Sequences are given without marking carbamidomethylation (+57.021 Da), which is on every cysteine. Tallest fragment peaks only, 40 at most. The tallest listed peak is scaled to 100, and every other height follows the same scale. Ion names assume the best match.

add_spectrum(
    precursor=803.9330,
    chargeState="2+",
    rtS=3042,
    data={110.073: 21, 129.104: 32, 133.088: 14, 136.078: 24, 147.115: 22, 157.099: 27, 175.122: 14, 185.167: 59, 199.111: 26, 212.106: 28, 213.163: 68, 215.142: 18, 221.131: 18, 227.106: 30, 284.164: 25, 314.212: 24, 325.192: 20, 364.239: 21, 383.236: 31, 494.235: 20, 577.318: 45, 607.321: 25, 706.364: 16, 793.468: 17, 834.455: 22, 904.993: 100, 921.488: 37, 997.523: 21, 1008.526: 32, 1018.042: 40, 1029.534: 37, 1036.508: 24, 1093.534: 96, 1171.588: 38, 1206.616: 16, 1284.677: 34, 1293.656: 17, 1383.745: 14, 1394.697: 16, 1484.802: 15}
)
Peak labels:
- 147.115: y1
- 494.235: y4
- 607.321: y5
- 834.455: y7
- 921.488: y8
- 1036.508: y9
- 1093.534: y10
- 1206.616: y11
- 1293.656: y12
- 1394.697: y13
- 213.163: b2
- 314.212: b3
- 129.104: y1-H2O
- 1029.534: y10-CH4SO
- 383.236: b4-H2O
- 185.167: a2
Interpretation: VLTSLGN(+0.98)SNILEM(+15.99)AK
P(correct): 0.99
Monoisotopic mass: 1605.8284 Da
Precursor error: +14.4 ppm
Backbone bonds with an ion: 10 of 14
Order not shown by the fragments: V1-L2, N9-I10, E12-A14

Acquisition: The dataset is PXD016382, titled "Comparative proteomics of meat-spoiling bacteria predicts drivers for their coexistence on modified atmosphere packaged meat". Recorded for this sample: material: bacterial cells; medium: meat simulation medium; time: exponential growth phase. Digestion protease: trypsin. Spectra were acquired by HCD fragmentation; the instrument was Q Exactive HF-X.